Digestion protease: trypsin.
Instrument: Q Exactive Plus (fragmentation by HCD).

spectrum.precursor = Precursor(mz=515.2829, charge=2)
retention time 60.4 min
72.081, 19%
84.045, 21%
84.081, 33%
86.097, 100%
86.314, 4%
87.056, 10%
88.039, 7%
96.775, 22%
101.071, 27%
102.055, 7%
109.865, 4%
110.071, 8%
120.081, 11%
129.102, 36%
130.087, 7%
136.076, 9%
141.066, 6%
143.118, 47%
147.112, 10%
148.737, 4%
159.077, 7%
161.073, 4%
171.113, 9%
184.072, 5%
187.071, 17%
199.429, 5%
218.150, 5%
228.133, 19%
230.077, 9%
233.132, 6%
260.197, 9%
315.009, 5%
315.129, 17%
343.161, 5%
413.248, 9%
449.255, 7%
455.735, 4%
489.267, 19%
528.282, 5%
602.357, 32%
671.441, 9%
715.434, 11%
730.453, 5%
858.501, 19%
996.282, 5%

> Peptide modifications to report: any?
No modification to report.

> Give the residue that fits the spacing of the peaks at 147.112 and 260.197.
The spacing of 113.085 matches leucine or isoleucine (L/I), whose residue mass is 113.084.

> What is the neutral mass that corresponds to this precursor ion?
1028.551 Da, i.e. (m/z − 1.00728) × 2.

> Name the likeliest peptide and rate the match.
  ADQLIDNIK: 0.99

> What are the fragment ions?
86.10 imm. L/I, 129.10 y1-H2O, 84.08 imm. K-NH3, 602.36 y5, 101.07 imm. Q, 84.05 imm. Q-NH3, 489.27 y4, 315.13 b3, 187.07 b2, 715.43 y6, 87.06 imm. N, 147.11 y1, 413.25 y7-H2O(2+), 260.20 y2, 159.08 a2, 130.09 y1-NH3, 88.04 imm. D, 343.16 internal-IDN

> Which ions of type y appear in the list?
y1, y2, y4, y5 and y6.

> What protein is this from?
Aldo-keto reductase IolS (iolS, P46336, Bacillus subtilis), residues 283 to 291.

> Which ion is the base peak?
The peak at m/z 86.097 is imm. L/I: the immonium ion of leucine or isoleucine.